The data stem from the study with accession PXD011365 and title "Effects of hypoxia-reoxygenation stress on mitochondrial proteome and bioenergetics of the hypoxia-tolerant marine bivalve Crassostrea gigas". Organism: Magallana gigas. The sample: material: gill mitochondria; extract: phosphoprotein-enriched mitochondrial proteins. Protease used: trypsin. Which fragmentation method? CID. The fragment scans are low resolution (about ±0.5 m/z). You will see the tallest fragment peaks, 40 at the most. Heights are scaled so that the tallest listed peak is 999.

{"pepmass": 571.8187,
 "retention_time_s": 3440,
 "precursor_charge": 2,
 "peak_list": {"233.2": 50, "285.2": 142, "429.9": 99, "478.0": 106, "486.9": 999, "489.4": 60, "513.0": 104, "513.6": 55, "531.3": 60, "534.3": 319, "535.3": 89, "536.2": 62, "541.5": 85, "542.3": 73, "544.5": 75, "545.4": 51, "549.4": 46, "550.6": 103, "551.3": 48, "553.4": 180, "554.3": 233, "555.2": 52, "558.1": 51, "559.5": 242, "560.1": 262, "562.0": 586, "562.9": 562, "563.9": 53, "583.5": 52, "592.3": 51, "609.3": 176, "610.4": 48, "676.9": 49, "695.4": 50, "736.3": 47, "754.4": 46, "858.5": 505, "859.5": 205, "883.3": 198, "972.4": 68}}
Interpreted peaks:
534.3,y4
858.5,y7
429.9,y7++
972.4,y8
486.9,y8++
285.2,b3
609.3,b6
592.3,b6-NH3
535.3,y4 13C
610.4,b6 13C
859.5,y7 13C
Possible sequences: {"AVNPNIPVYR": "90%"}
PTMs: none | Formula: C52H83N15O14 | Mass error: -1.4 ppm | Backbone bonds with an ion: 3 of 9 | Order not shown by the fragments: A1-V2, P4-I6, P7-R10